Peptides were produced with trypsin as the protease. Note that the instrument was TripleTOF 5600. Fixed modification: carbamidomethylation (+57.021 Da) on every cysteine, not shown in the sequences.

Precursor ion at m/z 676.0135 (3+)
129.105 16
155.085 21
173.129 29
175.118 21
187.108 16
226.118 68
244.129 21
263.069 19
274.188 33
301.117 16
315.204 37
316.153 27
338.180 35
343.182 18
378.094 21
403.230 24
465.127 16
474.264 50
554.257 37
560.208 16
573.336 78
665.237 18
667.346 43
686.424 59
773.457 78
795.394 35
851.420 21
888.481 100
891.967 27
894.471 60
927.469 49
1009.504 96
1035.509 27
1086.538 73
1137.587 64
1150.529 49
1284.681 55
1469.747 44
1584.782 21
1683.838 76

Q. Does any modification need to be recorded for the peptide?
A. No, nothing to report.

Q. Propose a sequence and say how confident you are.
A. {"ATAVVDGQFKDVQLSEYR": 0.99}

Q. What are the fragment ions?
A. 1009.504: y8 | 1683.838: y14 | 226.118: b3-H2O | 1137.587: y9 | 894.471: y7 | 1284.681: y10 | 927.469: y16^2 | 1469.747: y12 | 667.346: y5 | 554.257: y4 | 795.394: y6 | 338.180: y2 | 891.967: y15^2 | 155.085: b2-H2O | 1584.782: y13 | 175.118: y1 | 244.129: b3 | 301.117: internal DGQ

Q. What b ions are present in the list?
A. b3.